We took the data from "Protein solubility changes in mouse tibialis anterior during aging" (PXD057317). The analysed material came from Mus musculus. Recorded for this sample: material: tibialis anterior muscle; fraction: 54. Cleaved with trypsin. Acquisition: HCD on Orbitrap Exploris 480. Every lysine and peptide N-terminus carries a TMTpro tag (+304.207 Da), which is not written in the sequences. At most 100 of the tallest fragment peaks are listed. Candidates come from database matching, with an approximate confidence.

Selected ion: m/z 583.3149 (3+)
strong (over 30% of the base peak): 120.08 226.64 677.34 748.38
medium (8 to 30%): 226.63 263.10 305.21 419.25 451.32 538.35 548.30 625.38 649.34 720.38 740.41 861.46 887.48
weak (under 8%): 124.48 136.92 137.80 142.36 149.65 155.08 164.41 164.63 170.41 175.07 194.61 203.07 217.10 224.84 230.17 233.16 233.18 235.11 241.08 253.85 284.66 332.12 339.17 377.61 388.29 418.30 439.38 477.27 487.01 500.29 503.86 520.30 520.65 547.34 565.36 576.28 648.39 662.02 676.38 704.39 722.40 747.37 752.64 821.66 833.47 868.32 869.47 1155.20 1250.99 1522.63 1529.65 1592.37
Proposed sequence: NEEAIFDSSK - 0.99
Modified residues: only the fixed ones
Formula: C64[13C]14H124N14[15N]4O26
Theoretical neutral mass: 1746.9285 Da
Intensity explained: 70%
Bonds covered: 9 of 9
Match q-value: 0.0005
Peaks accounted for: immonium F 120.08; internal-SS 175.07; internal-DS 203.07; internal-FD-CO 235.11; internal-FD 263.10; intact tag 305.21; b1 419.25; y1 451.32; a2 520.30; y2 538.35; b2 548.30; y3 625.38; a3 649.34; b3 677.34; a4 720.38; y4-H2O 722.40; y4 740.41; b4 748.38; a5 833.47; b5 861.46; y5-H2O 869.47; y5 887.48